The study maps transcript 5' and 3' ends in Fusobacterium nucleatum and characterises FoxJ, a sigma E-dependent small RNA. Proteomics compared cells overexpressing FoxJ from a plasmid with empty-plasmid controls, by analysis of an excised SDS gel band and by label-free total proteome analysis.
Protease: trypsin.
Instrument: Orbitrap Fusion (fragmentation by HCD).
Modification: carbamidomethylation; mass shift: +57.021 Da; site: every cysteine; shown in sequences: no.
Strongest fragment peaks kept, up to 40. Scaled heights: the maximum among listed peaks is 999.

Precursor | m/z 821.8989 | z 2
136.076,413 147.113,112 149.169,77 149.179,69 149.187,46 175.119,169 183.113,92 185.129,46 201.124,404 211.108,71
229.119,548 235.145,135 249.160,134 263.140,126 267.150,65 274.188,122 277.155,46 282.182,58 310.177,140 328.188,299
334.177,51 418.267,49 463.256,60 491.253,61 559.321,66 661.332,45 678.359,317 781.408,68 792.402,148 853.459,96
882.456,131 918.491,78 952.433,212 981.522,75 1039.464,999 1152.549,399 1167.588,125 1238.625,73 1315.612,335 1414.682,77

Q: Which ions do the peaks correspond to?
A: imm Y 136.076; y1 175.119; a2 201.124; b2-H2O 211.108; b2 229.119; VY-CO internal 235.145; YI-CO internal 249.160; VY internal 263.140; YI internal 277.155; b3-H2O 310.177; b3 328.188; a4 463.256; b4 491.253; y6-NH3 661.332; y6 678.359; y7 792.402; y8 952.433; y9 1039.464; y10 1152.549; y11 1315.612; y12 1414.682

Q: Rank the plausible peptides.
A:
1. EVVYISCNPSTFAR, 99%

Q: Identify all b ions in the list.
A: b2, b3 and b4.

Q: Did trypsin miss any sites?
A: Missed sites: 0.

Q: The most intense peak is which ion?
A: m/z: 1039.464 | Ion: y9 | Description: the last 9 residues (SCNPSTFAR), charge 1+